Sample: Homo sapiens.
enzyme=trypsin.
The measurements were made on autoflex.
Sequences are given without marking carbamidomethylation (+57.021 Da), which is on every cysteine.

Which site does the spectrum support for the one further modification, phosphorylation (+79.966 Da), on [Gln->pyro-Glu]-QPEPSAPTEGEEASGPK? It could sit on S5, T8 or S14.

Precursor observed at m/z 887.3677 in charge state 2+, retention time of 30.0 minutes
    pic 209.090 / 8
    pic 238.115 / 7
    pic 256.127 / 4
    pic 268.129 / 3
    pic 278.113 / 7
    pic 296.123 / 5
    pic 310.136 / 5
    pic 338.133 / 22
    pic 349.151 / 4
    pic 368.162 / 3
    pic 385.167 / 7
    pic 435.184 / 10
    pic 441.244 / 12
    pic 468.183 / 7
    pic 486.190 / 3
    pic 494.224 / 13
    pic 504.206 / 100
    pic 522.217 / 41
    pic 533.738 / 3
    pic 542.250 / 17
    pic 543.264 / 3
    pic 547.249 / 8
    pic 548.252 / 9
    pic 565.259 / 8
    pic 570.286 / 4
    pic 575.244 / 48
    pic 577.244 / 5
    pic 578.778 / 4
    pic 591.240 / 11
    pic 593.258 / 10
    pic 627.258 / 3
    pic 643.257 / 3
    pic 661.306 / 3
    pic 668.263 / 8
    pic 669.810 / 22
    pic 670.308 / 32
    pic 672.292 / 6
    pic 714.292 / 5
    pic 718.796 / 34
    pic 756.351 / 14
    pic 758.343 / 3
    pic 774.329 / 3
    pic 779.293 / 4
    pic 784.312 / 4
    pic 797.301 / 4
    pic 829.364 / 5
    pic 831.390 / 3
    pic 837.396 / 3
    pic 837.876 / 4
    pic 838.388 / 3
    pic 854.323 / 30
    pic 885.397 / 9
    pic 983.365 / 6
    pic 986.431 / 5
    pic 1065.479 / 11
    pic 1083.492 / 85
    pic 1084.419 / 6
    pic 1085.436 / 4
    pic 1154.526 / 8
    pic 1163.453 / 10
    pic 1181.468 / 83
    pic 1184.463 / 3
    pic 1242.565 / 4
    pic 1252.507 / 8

[Gln->pyro-Glu]-QPEPSAPTEGEEAS[Phospho]GPK, modified at S14. y4 at 468.183, y6 at 668.263 and y8 at 854.323 will fit S14 but will not fit T8. ion(s): b5 at 522.217, y8 at 854.323 and y11 at 1181.468 | fits: S14 | does not fit: S5.

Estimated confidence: 0.99
Labelled peaks: 468.183 -> y4, 668.263 -> y6, 797.301 -> y7, 854.323 -> y8, 983.365 -> y9, 1084.419 -> y10, 1181.468 -> y11, 591.240 -> y11(2+), 1252.507 -> y12, 718.796 -> y14(2+), 209.090 -> b2, 338.133 -> b3, 435.184 -> b4, 522.217 -> b5, 593.258 -> b6, 441.244 -> y5-H3PO4, 570.286 -> y6-H3PO4, 779.293 -> y7-H2O, 756.351 -> y8-H3PO4, 885.397 -> y9-H3PO4, 986.431 -> y10-H3PO4, 1083.492 -> y11-H3PO4, 1163.453 -> y11-H2O, 542.250 -> y11-H3PO4(2+), 1154.526 -> y12-H3PO4, 669.810 -> y14-H3PO4(2+), 504.206 -> b5-H2O, 575.244 -> b6-H2O, 672.292 -> b7-H2O, 774.329 -> b8-NH3, 310.136 -> a3, 494.224 -> a5, 565.259 -> a6, 238.115 -> int. PSA-H2O, 256.127 -> int. PSA, 385.167 -> int. EPSA, 643.257 -> int. PTEGEE, 670.308 -> y14-H3PO4(2+) 13C